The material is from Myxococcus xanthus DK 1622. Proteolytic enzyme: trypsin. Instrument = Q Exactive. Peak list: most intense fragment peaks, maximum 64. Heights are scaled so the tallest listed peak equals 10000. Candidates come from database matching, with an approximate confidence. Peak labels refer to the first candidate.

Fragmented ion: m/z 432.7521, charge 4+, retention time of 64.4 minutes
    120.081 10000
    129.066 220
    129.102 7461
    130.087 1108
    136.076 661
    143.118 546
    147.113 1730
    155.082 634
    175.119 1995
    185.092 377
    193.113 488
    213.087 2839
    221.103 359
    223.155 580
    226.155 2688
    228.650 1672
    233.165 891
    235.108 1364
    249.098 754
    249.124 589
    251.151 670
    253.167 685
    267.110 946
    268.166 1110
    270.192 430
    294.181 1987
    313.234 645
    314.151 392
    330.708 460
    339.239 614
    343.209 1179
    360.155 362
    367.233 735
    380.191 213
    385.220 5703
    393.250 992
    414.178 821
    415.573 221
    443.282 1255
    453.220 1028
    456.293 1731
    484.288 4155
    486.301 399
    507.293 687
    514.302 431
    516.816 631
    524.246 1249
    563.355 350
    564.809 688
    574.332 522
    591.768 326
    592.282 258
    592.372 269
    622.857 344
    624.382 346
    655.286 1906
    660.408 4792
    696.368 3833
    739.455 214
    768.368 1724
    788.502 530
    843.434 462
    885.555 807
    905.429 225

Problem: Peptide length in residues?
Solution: Its length is 15 residues.

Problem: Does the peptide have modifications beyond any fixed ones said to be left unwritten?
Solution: Negative.

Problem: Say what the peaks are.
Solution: F immonium = 120.081, y(1)-H2O = 129.102, y(1)-NH3 = 130.087, y(1) = 147.113, internal PG = 155.082, internal PD-CO = 185.092, b(3) 2+ = 193.113, internal PD = 213.087, internal PK = 226.155, b(2)-NH3 = 253.167, internal PGI = 268.166, b(2) = 270.192, y(2) = 294.181, y(6) 2+ = 330.708, internal PDF = 360.155, internal PGIV = 367.233, b(3) = 385.220, y(3) = 393.250, y(11) 3+ = 415.573, y(8) 2+ = 443.282, a(4) = 456.293, b(4) = 484.288, internal PGIVF = 514.302, y(9) 2+ = 516.816, y(5) = 563.355, y(10) 2+ = 574.332, y(11) 2+ = 622.857, y(6) = 660.408, b(6) = 696.368, y(7) = 788.502, b(7) = 843.434, y(8) = 885.555

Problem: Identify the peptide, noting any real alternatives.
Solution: LRDVPDFPKPGIVFK, 99%

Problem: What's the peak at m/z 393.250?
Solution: m/z 393.250, ion y(3), the last 3 residues (VFK), charge 1+.

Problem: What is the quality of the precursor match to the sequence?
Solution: That is an error of +1.3 ppm, since the calculated m/z is 432.7515.

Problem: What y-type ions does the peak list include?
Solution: y1, y2, y3, y5, y6, y7, y8, y9, y10 and y11.

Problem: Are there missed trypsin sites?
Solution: Total missed: 1 (after R2).